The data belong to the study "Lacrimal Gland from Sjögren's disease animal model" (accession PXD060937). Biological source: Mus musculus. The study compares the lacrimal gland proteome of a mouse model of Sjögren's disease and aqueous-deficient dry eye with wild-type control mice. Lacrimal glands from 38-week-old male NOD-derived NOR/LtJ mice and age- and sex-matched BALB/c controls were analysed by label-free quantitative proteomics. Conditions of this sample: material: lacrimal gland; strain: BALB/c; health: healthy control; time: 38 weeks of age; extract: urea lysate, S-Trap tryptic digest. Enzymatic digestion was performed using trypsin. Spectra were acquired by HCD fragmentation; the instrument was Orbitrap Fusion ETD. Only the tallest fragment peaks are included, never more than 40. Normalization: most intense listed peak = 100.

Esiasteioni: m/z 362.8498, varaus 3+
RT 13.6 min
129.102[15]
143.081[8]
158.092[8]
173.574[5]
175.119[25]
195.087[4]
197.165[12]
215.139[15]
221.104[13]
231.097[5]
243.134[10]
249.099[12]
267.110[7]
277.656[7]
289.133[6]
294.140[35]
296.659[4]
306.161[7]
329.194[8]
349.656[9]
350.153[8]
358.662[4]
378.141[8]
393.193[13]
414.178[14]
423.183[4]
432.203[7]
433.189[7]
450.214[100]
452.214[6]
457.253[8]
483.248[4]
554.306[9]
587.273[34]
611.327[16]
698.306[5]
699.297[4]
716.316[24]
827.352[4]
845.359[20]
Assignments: 158.09 y1-NH3+, 175.12 y1+, 294.14 y4++, 349.66 y5-H2O++, 358.66 y5++, 414.18 y6-H2O++, 423.18 y6++, 483.25 b4-NH3+, 587.27 y4+, 698.31 y5-H2O+, 699.30 y5-NH3+, 716.32 y5+, 827.35 y6-H2O+, 845.36 y6+
Proposed peptide: KLEEM[+15.9949]HQR
ID confidence: weak, 60%
Other contenders: KLEEHM[+15.9949]QR - very weak, 35%
These differ by one swap of neighbours.
Observed mass: 1085.528 Da